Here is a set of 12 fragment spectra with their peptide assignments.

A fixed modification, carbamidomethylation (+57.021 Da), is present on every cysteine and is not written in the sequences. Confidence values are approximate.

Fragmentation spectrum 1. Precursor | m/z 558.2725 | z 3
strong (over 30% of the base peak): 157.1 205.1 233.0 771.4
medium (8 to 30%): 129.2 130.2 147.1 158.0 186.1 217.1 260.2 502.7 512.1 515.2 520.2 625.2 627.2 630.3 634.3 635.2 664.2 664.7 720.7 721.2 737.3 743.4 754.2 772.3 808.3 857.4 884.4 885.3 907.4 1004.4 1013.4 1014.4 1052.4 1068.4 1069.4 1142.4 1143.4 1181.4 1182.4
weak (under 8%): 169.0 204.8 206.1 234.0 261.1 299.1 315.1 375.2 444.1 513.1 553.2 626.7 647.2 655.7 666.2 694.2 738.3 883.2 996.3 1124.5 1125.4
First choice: TMIGQEELHNMEIK (confident)
Precursor error: -0.2 ppm
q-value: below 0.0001
Protein: Ferritin and Dps (Tery_2787, Q110V6)
Taxon: Trichodesmium erythraeum
Residues whose order the peaks leave open: T1-M2, G4-Q5, M11-E12
Marked peaks: a2 at 205.1, b2 at 233.0, y6 at 771.4, y2 at 260.2, y5 at 634.3, y1 at 147.1, y9 at 1142.4, y7 at 884.4, y11++ at 664.2, y8 at 1013.4, y6 isotope at 772.3, y12++ at 721.2, y7 isotope at 885.3, y9 isotope at 1143.4, y8 isotope at 1014.4, y4 at 520.2, y5 isotope at 635.2, a4 at 375.2, y8-NH3 at 996.3, y10-H2O++ at 626.7, y9-H2O at 1124.5

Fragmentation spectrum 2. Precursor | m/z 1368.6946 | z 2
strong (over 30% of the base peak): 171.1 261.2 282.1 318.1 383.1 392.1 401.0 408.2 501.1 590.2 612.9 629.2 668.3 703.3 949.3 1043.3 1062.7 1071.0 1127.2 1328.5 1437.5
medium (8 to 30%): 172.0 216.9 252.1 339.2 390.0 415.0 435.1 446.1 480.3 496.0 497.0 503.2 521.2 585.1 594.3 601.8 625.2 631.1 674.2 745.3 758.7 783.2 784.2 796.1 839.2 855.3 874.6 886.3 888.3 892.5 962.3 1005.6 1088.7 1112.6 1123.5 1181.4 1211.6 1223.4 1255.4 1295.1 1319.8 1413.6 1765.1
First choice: IILGNDNDIIFAGTGQGGNYISLGEGK (fairly confident)
Precursor error: -0.7 ppm
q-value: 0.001
Protein: Hemolysin-type calcium-binding region (Tery_3307, Q10ZB1)
Taxon: Trichodesmium erythraeum
Residues whose order the peaks leave open: L3-D8, I9-A12, G13-Y20, G24-K27
Marked peaks: y6 at 590.2, y7 at 703.3, y15 at 1437.5, b11-NH3 at 1211.6, y5 at 503.2, y4 at 390.0, y9-H2O at 962.3, b8 at 855.3, y25++ at 1255.4

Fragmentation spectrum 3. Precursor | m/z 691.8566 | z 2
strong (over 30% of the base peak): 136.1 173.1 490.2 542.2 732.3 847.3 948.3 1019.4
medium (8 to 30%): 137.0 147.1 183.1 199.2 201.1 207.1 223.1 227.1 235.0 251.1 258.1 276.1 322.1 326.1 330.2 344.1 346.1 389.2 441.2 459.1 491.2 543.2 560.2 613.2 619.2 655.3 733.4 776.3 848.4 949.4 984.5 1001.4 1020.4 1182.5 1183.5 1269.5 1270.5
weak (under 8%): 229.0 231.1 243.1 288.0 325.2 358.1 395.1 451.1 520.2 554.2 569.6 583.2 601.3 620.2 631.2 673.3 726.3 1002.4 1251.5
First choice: ISYATDLETIEK (confident)
Precursor error: +0.7 ppm
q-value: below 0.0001
Protein: Aminotransferase (Tery_0293, Q119Q1)
Taxon: Trichodesmium erythraeum
Residues whose order the peaks leave open: none
Marked peaks: Y immonium at 136.1, y8 at 948.3, y9 at 1019.4, y4 at 490.2, y6 at 732.3, y7 at 847.3, a2 at 173.1, b3-H2O at 346.1, b2 at 201.1, y5 at 619.2, y11 at 1269.5, y10 at 1182.5, y8 isotope at 949.4, y9 isotope at 1020.4, y2 at 276.1, y3 at 389.2, y2-H2O at 258.1, y11 isotope at 1270.5, y1 at 147.1, y7 isotope at 848.4, y4 isotope at 491.2, y6 isotope at 733.4, y10 isotope at 1183.5, b2-H2O at 183.1, y9-H2O at 1001.4, y5 isotope at 620.2, y11-H2O at 1251.5, y5-H2O at 601.3

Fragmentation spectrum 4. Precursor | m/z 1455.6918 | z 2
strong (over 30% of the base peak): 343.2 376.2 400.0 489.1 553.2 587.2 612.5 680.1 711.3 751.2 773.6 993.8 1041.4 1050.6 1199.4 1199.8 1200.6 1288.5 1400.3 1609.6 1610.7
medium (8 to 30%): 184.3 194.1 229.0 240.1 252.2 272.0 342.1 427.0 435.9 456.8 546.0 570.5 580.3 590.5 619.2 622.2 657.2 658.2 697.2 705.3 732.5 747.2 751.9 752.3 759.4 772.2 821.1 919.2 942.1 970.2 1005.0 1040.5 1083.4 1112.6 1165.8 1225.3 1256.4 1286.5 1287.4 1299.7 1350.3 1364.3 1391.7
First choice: DLNINGTQDSNEPIISGYEVFLDSNR (fairly confident)
Precursor error: +0.4 ppm
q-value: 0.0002
Protein: Cna B-type (Tery_3498, Q10YT6)
Taxon: Trichodesmium erythraeum
Residues whose order the peaks leave open: D1-L2, I4-E12, P13-I15, G17-V20, F21-D23, S24-R26
Marked peaks: y6 at 751.2, b3 at 343.2, b5-NH3 at 553.2, y10 at 1199.4, y14 at 1609.6, b10-NH3 at 1041.4, y3 at 376.2, b7-NH3 at 711.3, y2-NH3 at 272.0, b2 at 229.0, y11 at 1286.5, y11 isotope at 1287.4, b10-H2O at 1040.5

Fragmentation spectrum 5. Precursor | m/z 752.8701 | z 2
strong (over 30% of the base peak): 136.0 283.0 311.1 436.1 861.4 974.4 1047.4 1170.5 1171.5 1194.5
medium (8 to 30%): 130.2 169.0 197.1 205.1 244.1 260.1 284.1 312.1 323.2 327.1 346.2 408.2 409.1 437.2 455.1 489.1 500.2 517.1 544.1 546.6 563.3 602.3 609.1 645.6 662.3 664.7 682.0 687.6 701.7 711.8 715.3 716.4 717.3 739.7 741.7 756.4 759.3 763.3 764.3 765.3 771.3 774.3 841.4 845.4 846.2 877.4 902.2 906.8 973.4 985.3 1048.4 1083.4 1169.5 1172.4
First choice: FYFGESGLDTQIK (confident)
Precursor error: +0.7 ppm
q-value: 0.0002
Protein: DNA topoisomerase 1 (topA, Q11AC4)
Taxon: Trichodesmium erythraeum
Residues whose order the peaks leave open: F1-Y2, G4-E5, L8-D9, T10-Q11, I12-K13
Marked peaks: a2 at 283.0, Y immonium at 136.0, y10 at 1047.4, b2 at 311.1, y11 at 1194.5, y8 at 861.4, y7 at 774.3, y4 at 489.1, y6 at 717.3, y2 at 260.1, y9-NH3 at 973.4, y10 isotope at 1048.4

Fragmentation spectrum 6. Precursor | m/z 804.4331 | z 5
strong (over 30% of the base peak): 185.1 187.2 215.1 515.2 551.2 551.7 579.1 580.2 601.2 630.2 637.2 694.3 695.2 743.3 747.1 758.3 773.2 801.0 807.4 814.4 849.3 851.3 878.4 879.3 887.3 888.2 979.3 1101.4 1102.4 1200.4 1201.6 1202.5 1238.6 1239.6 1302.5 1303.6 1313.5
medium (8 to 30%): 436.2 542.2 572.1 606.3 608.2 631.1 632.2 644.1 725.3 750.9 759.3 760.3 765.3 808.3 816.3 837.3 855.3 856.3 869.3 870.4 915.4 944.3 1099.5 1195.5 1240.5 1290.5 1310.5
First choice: TIWDKEAQEVILPSTTGQLGILGGHAPLLTALDTGVM[Oxidation]R (fairly confident)
Precursor error: +1.1 ppm
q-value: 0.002
Protein: ATP synthase epsilon chain (atpC, Q10Z37)
Taxon: Trichodesmium erythraeum
Residues whose order the peaks leave open: T1-I2, W3-K5, A7-E9, L12-I21, L22-A26, P27-L29, T34-R38
Marked peaks: y6 at 694.3, b9 at 1101.4, y5 at 579.1, b10 at 1200.4, y7 at 807.4, b2 at 215.1, b9 isotope at 1102.4, y8 at 878.4, y6 isotope at 695.2, b10 isotope at 1201.6, y9 at 979.3, b9++ at 551.2, y12 at 1302.5, b6 at 773.2, prec-H2O^5 at 801.0, b11 at 1313.5, y7 isotope at 808.3, b5 at 644.1, a8 at 944.3, y17++ at 869.3, y24-H2O++ at 1195.5, a7 at 816.3

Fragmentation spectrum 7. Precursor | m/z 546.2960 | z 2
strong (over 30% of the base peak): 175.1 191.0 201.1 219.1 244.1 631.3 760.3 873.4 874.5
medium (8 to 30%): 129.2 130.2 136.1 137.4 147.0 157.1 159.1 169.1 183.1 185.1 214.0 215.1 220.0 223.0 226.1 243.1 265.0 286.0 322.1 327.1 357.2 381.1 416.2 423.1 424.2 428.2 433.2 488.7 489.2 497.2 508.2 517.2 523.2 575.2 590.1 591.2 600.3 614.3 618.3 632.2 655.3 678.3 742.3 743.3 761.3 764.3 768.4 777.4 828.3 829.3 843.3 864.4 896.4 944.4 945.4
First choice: FALENTQLR (confident)
Precursor error: +0.3 ppm
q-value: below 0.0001
Protein: DUF2993 domain-containing protein (Tery_4285, Q10WU3)
Taxon: Trichodesmium erythraeum
Residues whose order the peaks leave open: Q7-L8
Marked peaks: y6 at 760.3, y7 at 873.4, y5 at 631.3, b2 at 219.1, b2-H2O at 201.1, a2 at 191.0, y1 at 175.1, y7 isotope at 874.5, y6 isotope at 761.3, y8 at 944.4, y4 at 517.2, y3 at 416.2, y5 isotope at 632.2, y8 isotope at 945.4, y6-H2O at 742.3, y5-NH3 at 614.3, b5 at 575.2

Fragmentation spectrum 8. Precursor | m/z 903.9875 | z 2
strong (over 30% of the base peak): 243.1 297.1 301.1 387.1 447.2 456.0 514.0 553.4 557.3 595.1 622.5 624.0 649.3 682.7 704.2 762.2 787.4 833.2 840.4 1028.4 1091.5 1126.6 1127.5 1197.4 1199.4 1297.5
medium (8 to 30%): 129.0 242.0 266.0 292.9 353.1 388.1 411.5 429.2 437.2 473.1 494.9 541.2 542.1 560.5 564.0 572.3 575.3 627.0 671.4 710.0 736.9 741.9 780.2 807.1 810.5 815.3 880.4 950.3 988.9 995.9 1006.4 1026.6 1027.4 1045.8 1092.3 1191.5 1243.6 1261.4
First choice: LEFGVAVSELLM[Oxidation]DIVR (fairly confident)
Precursor error: +0.4 ppm
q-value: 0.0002
Protein: Type III effector Hrp-dependent outers (Tery_1764, Q114Q0)
Taxon: Trichodesmium erythraeum
Residues whose order the peaks leave open: L1-E2, F3-G4, V5-V7, S8-L10, M12-D13, I14-R16
Marked peaks: y3 at 387.1, y9 at 1091.5, y6 at 762.2, b2 at 243.1, b4 at 447.2, y5 at 649.3, y11-H2O at 1243.6, y9 isotope at 1092.3, b4-H2O at 429.2, y3 isotope at 388.1

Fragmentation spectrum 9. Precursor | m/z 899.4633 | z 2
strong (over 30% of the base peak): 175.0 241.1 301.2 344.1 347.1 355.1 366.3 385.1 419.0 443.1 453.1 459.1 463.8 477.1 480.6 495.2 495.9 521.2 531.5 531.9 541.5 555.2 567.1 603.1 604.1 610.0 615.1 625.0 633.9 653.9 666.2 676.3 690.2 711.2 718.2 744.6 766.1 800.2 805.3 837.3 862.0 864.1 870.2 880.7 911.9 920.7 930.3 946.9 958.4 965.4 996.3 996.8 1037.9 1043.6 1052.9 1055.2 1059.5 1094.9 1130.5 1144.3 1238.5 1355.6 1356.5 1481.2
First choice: [Gln->pyro-Glu]-QFLAPQAELVDWLER (confident)
Precursor error: +1.3 ppm
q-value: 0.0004
Protein: Uncharacterized protein (Tery_4131, Q10X85)
Taxon: Trichodesmium erythraeum
Residues whose order the peaks leave open: Q1-A4, P5-Q6, L9-V10, W12-E14
Marked peaks: y8 at 1059.5, b4 at 443.1, y1 at 175.0, y11 at 1355.6, y4 at 603.1, y5 at 718.2, y11 isotope at 1356.5, y9 at 1130.5, a3 at 344.1, y7 at 930.3

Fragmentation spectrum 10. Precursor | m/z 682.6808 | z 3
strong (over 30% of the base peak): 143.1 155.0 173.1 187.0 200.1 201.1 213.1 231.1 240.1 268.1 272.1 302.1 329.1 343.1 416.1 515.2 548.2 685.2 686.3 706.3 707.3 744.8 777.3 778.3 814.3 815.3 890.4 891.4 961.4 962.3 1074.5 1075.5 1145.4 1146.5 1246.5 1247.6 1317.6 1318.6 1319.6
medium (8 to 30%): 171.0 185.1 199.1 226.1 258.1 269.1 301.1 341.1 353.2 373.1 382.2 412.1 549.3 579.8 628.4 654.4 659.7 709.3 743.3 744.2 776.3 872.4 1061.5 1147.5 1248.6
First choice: AAGETEAVATAIFEHYLPR (confident)
Precursor error: -0.6 ppm
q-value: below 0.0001
Protein: Glycine--tRNA ligase beta subunit (glyS, Q10WA6)
Taxon: Trichodesmium erythraeum
Residues whose order the peaks leave open: T5-E6, Y16-L17, P18-R19
Marked peaks: y7 at 961.4, y9 at 1145.4, y10 at 1246.5, y5 at 685.2, y8 at 1074.5, y2 at 272.1, y6 at 814.3, y11 at 1317.6, y9 isotope at 1146.5, y4 at 548.2, y5++ at 343.1, b3 at 200.1, b2 at 143.1, b4 at 329.1, y13++ at 744.8, b5-H2O at 412.1, y11++ at 659.7, y12++ at 709.3

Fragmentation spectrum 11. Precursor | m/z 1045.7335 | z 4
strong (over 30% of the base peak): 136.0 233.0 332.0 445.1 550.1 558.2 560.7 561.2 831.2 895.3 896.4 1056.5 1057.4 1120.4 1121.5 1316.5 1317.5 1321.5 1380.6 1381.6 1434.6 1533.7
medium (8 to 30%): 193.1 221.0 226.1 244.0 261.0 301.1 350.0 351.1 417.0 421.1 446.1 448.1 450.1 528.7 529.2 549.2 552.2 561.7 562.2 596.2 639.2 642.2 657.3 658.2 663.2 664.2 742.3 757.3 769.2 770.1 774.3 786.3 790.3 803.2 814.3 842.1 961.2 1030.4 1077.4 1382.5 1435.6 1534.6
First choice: GYEAEINSYTDSYEYLQNFGENIVPYPQGTSTVVGM[Oxidation]K (fairly confident)
Precursor error: +2.5 ppm
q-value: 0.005
Protein: Phycobilisome linker polypeptide (Tery_4105, Q10XB1)
Taxon: Trichodesmium erythraeum
Residues whose order the peaks leave open: G1-Y2, N7-Q17, N18-V24, P27-Q28, G29-T32, G35-K37
Marked peaks: y11++ at 560.7, y13 at 1380.6, y11 at 1120.4, b3-H2O or b6++ at 332.0, Y immonium at 136.0, y9 at 895.3, y11 isotope at 1121.5, y13 isotope at 1381.6, b5 at 550.1, y4 at 450.1, b3 at 350.0, a2 at 193.1, b6 at 663.2, y20++ at 1077.4, y3 at 351.1, y5 at 549.2, b4 at 421.1, y9++ at 448.1, y12++ at 642.2, b2 at 221.0

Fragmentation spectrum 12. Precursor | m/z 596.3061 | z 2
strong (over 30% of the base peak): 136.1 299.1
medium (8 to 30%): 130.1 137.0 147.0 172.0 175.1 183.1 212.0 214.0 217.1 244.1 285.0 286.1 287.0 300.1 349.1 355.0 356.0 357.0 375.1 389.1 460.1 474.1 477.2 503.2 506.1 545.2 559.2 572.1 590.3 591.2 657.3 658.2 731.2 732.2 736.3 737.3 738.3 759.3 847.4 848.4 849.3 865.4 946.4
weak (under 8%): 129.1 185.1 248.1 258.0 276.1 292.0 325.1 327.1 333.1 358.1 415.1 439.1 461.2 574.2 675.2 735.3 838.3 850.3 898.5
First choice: YYQFIQTTK (confident)
Precursor error: +0.4 ppm
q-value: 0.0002
Protein: Phenazine biosynthesis protein PhzF family (Tery_1075, Q116Y0)
Taxon: Trichodesmium erythraeum
Residues whose order the peaks leave open: none
Marked peaks: a2 at 299.1, y6 at 737.3, y5 at 590.3, y7-NH3 at 848.4, y7 at 865.4, y1 at 147.0, y3 at 349.1, y4 at 477.2, y6 isotope at 738.3, y5 isotope at 591.2, y7-H2O at 847.4, y2 at 248.1, b2 at 327.1, y1-H2O at 129.1, a4 at 574.2

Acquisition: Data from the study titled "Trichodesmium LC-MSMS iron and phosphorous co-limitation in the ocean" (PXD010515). Species sampled: Trichodesmium erythraeum IMS101. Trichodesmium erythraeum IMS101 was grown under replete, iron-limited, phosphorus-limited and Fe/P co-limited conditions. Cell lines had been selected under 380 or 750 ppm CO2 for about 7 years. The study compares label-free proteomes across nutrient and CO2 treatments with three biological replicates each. Proteins extracted, embedded in polyacrylamide tube gel, reduced, alkylated, trypsin digested, peptides extracted; label-free LC-MS/MS on Orbitrap Fusion. Conditions of this sample: strain: IMS101. Digestion enzyme: trypsin. Instrument of acquisition: Orbitrap Fusion. Low-resolution MS/MS; allow 0.5 m/z on fragment masses.